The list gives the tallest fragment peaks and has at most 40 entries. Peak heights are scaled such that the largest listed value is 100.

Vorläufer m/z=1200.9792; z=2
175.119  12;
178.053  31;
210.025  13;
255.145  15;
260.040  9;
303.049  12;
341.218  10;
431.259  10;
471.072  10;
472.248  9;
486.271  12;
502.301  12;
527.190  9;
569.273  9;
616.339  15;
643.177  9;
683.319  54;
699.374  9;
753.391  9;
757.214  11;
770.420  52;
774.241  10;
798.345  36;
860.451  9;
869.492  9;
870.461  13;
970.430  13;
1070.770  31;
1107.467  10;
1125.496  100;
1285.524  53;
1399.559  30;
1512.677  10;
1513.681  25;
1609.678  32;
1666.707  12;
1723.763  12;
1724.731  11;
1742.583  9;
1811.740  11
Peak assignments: 1125.496 y10, 683.319 y6, 1285.524 y11, 798.345 y7, 1609.678 y14, 1399.559 y12, 255.145 y2, 1723.763 y16, 1666.707 y15, 1107.467 y10-18, 774.241 b9-18, 1512.677 y13, 569.273 y4
Candidate: SGC[Carbamidomethyl]NGDSGGPLNC[Carbamidomethyl]PTEDGGWQVH
ID confidence: 99%
PTMs: carbamidomethylation on C3 and carbamidomethylation on C13
Formula: C96H141N31O38S2
Monoisotopic mass: 2399.9495 Da
Precursor error: -2.4 ppm
Matched intensity: 50%
Bond coverage: 11 of 22
Precursor neutral mass: 2399.944 Da

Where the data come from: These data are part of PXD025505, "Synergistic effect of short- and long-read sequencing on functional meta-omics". The sample: organism: human gut metagenome; material: feces; clinical group: healthy; extract: protein fraction from sequential DNA/RNA/protein extraction, in-gel tryptic digest. The proteins were cleaved with trypsin. Instrument: Q Exactive HF.